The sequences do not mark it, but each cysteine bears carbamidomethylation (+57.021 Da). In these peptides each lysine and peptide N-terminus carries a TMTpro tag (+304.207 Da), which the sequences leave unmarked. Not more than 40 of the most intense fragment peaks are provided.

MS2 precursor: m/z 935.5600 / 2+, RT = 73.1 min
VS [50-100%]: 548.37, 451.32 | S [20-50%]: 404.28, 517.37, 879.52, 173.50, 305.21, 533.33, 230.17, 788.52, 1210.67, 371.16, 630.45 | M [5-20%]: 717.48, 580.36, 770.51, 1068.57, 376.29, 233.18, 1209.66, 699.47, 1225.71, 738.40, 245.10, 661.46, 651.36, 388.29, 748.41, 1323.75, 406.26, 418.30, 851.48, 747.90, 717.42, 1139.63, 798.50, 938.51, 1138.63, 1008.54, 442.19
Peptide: TSSASLSSLALPK
Confidence in the match: 0.99
Formula: C70[13C]14H146N16[15N]4O26; Theoretical neutral mass: 1869.1068 Da; Order taken from the database: S2-A4, S8-L9
Fragment matches:
m/z 305.21: whole tag
m/z 406.26: b1
m/z 451.32: y1
m/z 548.37: y2
m/z 651.36: b4
m/z 661.46: y3
m/z 738.40: b5
m/z 851.48: b6
m/z 938.51: b7
m/z 1138.63: b9
m/z 1139.63: b9 isotope
m/z 1209.66: b10

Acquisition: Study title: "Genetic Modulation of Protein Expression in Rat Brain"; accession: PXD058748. Source species: Rattus norvegicus. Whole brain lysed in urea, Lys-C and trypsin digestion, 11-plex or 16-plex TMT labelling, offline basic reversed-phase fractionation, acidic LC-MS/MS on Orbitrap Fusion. Recorded for this sample: material: whole brain. Proteins were digested with trypsin. Acquisition details: instrument Orbitrap Fusion, fragmentation HCD.